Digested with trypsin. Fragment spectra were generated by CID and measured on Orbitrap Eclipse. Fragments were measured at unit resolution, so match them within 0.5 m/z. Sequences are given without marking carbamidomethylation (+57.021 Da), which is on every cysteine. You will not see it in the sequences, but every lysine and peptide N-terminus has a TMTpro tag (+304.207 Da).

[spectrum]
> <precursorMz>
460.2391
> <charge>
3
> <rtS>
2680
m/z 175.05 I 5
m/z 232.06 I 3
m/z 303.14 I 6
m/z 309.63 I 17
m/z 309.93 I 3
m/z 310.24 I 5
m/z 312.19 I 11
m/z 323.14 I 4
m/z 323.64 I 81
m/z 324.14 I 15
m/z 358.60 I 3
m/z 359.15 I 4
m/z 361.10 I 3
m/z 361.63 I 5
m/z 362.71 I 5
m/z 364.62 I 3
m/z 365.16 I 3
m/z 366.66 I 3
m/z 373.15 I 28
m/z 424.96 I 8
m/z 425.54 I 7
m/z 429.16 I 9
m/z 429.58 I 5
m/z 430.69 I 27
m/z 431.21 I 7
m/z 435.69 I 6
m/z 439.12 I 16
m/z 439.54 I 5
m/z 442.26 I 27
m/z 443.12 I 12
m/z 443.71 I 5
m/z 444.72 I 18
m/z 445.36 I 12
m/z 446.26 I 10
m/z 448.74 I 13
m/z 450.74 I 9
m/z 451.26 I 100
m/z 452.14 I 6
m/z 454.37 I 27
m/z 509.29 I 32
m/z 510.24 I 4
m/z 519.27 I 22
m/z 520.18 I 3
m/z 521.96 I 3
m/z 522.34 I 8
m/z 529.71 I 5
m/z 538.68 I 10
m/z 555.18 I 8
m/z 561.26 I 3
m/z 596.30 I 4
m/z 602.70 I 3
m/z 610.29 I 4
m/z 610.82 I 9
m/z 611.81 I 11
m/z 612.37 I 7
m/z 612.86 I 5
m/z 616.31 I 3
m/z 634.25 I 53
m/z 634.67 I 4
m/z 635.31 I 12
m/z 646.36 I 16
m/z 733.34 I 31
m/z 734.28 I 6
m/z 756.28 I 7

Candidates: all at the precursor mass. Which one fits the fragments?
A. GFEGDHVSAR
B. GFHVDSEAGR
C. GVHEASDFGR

Answer: B

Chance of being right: 99%
Marked peaks: 175.05 y1, 232.06 y2, 303.14 y3, 519.27 y5, 634.25 y6, 733.34 y7, 435.69 y8 2+, 646.36 b3, 323.64 b3 2+, 373.15 b4 2+, 430.69 b5 2+, 538.68 b7 2+, 509.29 b2 or y9 2+, 454.37 prec-H2O 3+, 520.18 y5 isotope, 734.28 y7 isotope